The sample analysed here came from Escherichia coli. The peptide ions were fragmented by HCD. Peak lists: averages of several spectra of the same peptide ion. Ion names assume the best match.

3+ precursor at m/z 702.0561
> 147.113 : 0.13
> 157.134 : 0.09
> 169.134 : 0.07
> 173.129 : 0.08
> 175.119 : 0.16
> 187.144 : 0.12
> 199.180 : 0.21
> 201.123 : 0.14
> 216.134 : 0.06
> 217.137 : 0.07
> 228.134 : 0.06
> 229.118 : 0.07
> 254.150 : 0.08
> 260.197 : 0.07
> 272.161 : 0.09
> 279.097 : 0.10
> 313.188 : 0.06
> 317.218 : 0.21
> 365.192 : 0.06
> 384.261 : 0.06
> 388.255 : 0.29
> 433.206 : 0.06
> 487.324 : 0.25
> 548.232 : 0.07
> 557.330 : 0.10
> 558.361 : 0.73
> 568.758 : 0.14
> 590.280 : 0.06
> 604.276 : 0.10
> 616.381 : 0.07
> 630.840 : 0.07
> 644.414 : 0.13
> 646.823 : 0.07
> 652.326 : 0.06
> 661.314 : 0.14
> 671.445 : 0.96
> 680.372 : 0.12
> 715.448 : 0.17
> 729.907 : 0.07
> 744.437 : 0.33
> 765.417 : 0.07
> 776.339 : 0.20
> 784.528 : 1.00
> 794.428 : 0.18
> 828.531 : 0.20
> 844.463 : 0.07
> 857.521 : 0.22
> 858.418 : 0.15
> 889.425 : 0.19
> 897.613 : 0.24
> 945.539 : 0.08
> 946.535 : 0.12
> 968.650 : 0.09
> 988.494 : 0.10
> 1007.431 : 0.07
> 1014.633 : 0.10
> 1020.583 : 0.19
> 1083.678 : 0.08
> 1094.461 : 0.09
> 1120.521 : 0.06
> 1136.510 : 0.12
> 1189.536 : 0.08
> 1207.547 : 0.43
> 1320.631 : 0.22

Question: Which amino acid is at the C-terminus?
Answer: That is lysine (K).

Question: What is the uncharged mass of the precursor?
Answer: That works out to 2103.146 Da: (m/z − 1.00728) × 3.

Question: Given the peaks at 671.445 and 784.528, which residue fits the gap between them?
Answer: Gap: 113.083 | Match: leucine or isoleucine (L/I) | Residue mass: 113.084

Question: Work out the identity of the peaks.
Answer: y(1) at 147.113, y(2) at 260.197, y(3) at 317.218, y(4) at 388.255, y(5) at 487.324, y(6) at 558.361, y(7) at 671.445, y(8) at 784.528, y(9) at 897.613, y(10) at 968.650, y(11) at 1083.678, b(2) at 201.123, b(5) at 557.330, b(7)++ at 365.192, b(8) at 858.418, b(10) at 1136.510, b(10)++ at 568.758, b(11) at 1207.547, b(11)++ at 604.276, b(12) at 1320.631, b(11)-H2O at 1189.536, a(2) at 173.129, int. SK at 216.134, int. VAG at 228.134, int. LD at 229.118, int. YD at 279.097

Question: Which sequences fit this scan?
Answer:
#1 LSKLDN(deam)GEYDAIILAVAGLK [confident, 99%]

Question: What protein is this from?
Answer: Porphobilinogen deaminase (hemC, P06983), residues 156 to 175.